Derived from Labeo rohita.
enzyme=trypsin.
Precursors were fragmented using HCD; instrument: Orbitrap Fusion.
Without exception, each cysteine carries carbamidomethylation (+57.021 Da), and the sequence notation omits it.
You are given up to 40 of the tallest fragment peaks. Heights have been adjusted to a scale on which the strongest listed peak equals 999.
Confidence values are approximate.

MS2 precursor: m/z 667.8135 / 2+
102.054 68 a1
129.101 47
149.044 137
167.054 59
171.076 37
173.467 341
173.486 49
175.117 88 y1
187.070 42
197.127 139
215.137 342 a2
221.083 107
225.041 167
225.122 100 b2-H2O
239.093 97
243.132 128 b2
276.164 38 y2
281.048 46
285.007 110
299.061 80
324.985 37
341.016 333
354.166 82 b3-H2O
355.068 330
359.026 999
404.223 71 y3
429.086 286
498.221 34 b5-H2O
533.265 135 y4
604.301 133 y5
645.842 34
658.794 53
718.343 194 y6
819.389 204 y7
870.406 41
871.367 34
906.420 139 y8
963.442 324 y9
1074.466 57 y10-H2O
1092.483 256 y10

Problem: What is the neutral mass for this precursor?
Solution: The calculation (m/z − 1.00728) × 2 returns 1333.612 Da.

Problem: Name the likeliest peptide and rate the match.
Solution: {"ELEGSTNAEQTR": 0.99}

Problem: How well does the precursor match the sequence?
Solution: Calculated m/z 667.8128 implies an error of +1.1 ppm.

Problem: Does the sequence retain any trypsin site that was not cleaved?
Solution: No missed sites.

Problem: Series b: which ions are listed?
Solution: b2.